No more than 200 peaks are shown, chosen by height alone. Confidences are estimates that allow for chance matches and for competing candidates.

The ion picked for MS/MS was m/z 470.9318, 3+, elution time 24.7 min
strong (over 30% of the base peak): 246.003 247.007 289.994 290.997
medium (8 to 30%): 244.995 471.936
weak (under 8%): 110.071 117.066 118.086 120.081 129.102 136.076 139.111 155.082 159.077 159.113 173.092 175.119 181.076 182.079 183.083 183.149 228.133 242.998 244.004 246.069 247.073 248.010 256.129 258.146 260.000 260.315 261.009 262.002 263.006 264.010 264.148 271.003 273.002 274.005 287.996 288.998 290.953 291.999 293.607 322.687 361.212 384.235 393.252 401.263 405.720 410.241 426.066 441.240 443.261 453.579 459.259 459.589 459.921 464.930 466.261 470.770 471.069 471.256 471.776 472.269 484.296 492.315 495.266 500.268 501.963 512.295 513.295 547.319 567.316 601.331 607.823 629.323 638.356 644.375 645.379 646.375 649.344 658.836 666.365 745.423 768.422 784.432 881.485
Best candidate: RLNQPGTPTRTAV
Estimated probability: 0.90
Alternatives: nothing close
PTMs: none | Calculated monoisotopic mass: 1409.7739 Da | Precursor error: -0.2 ppm | Share of listed intensity explained: 5% | Protein's organism: Homo sapiens | Measured neutral mass: 1409.774 Da | Order not shown by the fragments: R1-N3, P5-G6, T9-A12
Ion assignments: 118.09: y1, 547.32: y5, 644.38: y6, 322.69: y6 2+, 745.42: y7, 384.24: b3, 512.30: b4, 666.37: b6, 784.43: y8-H2O, 881.49: y9-H2O, 441.24: y9-H2O 2+, 495.27: b4-NH3, 649.34: b6-NH3, 638.36: b12-H2O 2+, 484.30: a4, 464.93: precursor-H2O 3+, 513.30: b4 iso1, 645.38: y6 iso1

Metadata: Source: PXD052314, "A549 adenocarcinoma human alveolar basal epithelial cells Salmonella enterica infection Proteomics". Species listed for the study: Escherichia coli and Homo sapiens. Conditions of this sample: strain: A549; material: cells. Digestion: none; peptides measured without protease treatment. Instrument used: Orbitrap Exploris 480. Fragmentation used: HCD.